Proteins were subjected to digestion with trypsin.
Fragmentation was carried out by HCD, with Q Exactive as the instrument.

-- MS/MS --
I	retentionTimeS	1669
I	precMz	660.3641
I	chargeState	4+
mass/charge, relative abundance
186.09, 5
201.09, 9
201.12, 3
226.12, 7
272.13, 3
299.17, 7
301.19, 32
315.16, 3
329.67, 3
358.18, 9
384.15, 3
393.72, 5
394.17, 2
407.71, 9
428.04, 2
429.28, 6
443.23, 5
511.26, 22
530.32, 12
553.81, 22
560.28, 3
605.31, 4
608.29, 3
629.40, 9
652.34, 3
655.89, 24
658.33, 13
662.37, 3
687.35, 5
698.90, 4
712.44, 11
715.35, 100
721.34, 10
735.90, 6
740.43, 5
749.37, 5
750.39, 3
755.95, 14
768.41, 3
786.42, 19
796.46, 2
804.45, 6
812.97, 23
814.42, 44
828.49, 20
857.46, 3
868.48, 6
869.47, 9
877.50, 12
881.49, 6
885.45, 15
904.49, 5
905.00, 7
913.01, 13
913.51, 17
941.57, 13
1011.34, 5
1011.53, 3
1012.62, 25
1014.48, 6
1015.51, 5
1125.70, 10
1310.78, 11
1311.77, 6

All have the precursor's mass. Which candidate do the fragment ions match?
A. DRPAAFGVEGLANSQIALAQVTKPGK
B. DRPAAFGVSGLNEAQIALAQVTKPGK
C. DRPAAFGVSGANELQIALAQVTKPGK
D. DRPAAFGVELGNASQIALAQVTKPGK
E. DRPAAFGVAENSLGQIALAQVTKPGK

The peptide is DRPAAFGVAENSLGQIALAQVTKPGK (E).

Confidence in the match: 0.99
Fragment matches:
b(7)+ 715.35
b(8)+ 814.42
y(3)+ 301.19
y(10)+ 1012.62
y(13)++ 655.89
y(16)++ 812.97
b(5)+ 511.26
y(8)+ 828.49
a(8)+ 786.42
y(18)++ isotope 913.51
b(9)+ 885.45
y(15)++ 755.95
y(9)+ 941.57
y(18)++ 913.01
b(6)+ 658.33
y(17)++ 877.50
y(5)+ 530.32
y(14)++ 712.44
y(13)+ 1310.78
y(11)+ 1125.70
b(8)++ 407.71
internal-AE 201.09
b(7)++ 358.18
y(6)+ 629.40
internal-LGQ 299.17
b(10)+ 1014.48
y(16)-NH3++ 804.45
y(4)+ 429.28
y(17)-H2O++ 868.48
y(7)-NH3+ 740.43
y(18)-NH3++ 904.49
b(9)++ 443.23
a(7)+ 687.35
internal-GQ 186.09
b(2)+ 272.13
internal-SL 201.12
internal-NSL 315.16
b(6)++ 329.67
b(12)++ 608.29
a(9)+ 857.46